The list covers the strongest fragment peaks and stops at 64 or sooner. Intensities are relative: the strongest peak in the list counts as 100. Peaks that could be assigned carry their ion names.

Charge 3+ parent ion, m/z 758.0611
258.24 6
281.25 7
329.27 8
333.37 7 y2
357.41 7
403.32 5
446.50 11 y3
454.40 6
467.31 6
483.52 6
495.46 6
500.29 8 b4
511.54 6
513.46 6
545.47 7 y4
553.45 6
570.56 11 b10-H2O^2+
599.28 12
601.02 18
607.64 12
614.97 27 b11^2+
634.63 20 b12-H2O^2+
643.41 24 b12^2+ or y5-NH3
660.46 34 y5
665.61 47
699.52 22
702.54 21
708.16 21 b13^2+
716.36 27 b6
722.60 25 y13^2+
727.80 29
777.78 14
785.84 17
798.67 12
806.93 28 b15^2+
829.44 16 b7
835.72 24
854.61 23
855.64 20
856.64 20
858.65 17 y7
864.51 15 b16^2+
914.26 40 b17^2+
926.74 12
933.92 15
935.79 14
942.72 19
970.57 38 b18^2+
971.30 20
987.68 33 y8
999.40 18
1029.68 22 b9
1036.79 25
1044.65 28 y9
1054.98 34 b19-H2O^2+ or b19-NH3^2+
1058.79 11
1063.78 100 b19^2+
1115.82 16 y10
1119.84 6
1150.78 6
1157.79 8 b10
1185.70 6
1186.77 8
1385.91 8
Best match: KQENSELSLQAGEVVDVIE(+57.02)K, probability 70%
Precursor neutral mass: 2271.161 Da

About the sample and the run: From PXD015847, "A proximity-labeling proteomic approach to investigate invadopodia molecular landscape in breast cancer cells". organism=Homo sapiens. Recorded for this sample: strain: MDA-MB-231; material: cells; extract: avidin pulldown of biotinylated proteins. Proteins were proteolysed with trypsin. Mass spectrometer used: LTQ Orbitrap Velos. MS2 resolution: low (0.5 m/z tolerance).